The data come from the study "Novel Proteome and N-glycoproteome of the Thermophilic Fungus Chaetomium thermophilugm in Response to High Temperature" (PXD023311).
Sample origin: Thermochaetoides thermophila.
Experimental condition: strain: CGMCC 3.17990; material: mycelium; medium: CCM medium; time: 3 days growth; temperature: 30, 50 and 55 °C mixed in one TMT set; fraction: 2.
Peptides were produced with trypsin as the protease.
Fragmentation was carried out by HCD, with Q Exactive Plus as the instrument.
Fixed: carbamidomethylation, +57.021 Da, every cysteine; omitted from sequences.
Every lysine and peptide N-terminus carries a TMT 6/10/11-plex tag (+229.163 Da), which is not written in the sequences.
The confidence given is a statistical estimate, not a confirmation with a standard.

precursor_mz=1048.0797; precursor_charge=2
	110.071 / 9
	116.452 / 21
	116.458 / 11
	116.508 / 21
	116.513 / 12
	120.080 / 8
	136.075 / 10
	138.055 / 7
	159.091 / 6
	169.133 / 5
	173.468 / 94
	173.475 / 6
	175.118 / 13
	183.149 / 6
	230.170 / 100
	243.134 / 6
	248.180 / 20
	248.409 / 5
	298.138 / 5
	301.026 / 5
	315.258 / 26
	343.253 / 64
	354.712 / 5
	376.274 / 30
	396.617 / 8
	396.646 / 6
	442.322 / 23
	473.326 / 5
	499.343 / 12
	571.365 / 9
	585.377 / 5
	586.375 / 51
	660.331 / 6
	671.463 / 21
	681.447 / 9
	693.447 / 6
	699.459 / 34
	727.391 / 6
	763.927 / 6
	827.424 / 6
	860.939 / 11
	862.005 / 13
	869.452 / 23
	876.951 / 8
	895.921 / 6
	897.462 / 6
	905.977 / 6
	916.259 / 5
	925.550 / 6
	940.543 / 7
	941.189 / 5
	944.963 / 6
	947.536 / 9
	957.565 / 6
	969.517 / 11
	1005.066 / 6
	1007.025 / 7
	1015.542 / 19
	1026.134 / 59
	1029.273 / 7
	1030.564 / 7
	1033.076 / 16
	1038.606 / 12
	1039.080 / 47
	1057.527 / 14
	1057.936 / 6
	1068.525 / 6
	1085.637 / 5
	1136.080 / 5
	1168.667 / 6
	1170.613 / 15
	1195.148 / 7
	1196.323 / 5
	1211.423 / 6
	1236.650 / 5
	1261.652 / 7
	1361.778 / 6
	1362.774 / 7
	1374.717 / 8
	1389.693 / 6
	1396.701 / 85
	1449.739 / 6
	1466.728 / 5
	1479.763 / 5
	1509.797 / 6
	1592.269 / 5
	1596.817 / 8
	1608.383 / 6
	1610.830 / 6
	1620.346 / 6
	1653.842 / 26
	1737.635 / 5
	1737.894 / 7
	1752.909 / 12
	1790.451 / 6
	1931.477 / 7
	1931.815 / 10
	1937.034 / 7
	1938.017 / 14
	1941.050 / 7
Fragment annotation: no assignments
Top hit: no peptide assigned
Precursor neutral mass: 2094.145 Da